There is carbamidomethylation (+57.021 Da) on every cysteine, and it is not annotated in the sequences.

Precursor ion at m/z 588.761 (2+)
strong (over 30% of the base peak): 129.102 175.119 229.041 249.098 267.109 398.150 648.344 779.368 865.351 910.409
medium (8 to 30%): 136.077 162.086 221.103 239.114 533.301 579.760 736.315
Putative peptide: EHMMDGVTTR
Match probability: 99%
Formula: C46H77N15O17S2
Theoretical neutral mass: 1175.5063 Da
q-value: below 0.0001
From protein: Protein kinase C alpha type (PRKCA, P17252)
Protein's organism: Homo sapiens
Observed mass: 1175.507 Da
Order not fixed by the main ion series: E1-H2, G6-T9
Explained peaks:
mz,ion
175.119,y1
533.301,y5
648.344,y6
779.368,y7
910.409,y8
267.109,b2
398.150,b3
249.098,b2-H2O
239.114,a2
579.760,prec-H2O++

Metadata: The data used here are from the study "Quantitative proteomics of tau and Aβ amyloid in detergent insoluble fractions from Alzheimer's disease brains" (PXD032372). The sample analysed here came from Homo sapiens. Conditions of this sample: material: frontal cortex; clinical group: Alzheimer's disease. Cleaved with trypsin. Fragment spectra were generated by HCD and measured on Orbitrap Eclipse.